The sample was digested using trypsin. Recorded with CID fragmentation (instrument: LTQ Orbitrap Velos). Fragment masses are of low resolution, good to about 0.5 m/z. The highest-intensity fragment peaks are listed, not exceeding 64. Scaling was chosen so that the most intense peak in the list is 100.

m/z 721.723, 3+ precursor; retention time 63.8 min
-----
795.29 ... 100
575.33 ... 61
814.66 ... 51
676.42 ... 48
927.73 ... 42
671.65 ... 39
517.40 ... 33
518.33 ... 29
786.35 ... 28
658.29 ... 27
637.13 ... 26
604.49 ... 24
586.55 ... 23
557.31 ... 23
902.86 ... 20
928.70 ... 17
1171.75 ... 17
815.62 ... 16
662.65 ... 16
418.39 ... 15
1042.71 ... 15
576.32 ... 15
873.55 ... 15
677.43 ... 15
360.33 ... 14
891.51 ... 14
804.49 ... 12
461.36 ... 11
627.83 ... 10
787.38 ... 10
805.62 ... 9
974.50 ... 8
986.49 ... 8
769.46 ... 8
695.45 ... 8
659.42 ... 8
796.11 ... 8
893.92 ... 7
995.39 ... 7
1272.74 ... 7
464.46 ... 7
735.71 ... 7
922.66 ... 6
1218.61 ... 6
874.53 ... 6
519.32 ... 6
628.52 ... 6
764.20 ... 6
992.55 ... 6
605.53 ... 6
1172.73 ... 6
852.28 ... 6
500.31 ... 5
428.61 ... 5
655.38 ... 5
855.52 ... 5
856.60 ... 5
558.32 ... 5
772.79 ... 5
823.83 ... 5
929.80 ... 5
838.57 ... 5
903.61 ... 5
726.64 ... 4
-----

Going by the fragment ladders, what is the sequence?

Precursor neutral mass is 2162.147 Da (m/z 721.723, charge state 3+).

We read the y series from the C-terminus, starting from water plus a proton (19.018):
y? 360.33: +341.31 = an unread stretch
y? 461.36: +101.03 = T
y? 518.33: +56.97 = G
y? 575.33: +57.00 = G
y? 676.42: +101.09 = T
y? 804.49: +128.07 = Q
y? 891.51: +87.02 = S
y? 992.55: +101.04 = T
From the final y ion to the full peptide (MH+): 1170.60 = an unread stretch

b ions in order from the N-terminus, measured from a proton (1.007):
b1 418.39: +417.38 = L/I with the terminal +304.21
b2 517.40: +99.01 = V
b3 604.49: +87.09 = S
b? 927.73: +323.24 = possibly C(+57.02) + Y, or H + W
b? 1042.71: +114.98 = D
b? 1171.75: +129.04 = E
b? 1272.74: +100.99 = T

Reading, N- to C-terminus: (itraq8)-LVS<gap 323.24>DETSQTGGT<gap 341.31> (unresolved stretches are given as masses). L = Leu or Ile.

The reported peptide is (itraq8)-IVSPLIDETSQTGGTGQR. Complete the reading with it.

The gap of 323.24 is PLI, calculated 323.221.
The gap of 341.31 is GQR, calculated 341.181.
Its calculated mass is 2162.149 Da, and the precursor gives 2162.147.

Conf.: confident, 99%
Ion assignments:
y3 360.33
b1 418.39
y4 461.36
y5-H2O 500.31
b2 517.40
y5 518.33
y5 isotope 519.32
y6-H2O 557.31
y6 575.33
y6 isotope 576.32
b3-H2O or b8++ 586.55
b3 604.49
b3 isotope 605.53
b9++ 637.13
b10-H2O++ 671.65
y7 676.42
y7 isotope 677.43
b12++ 795.29
y8 804.49
b5 or b13-H2O++ 814.66
b14++ 852.28
y17++ 873.55
y9 891.51
b15++ 902.86
b6 927.73
b6 isotope 928.70
y10-H2O 974.50
y10 992.55
b7 1042.71
b8 1171.75
b8 isotope 1172.73
y12-H2O 1218.61
b9 1272.74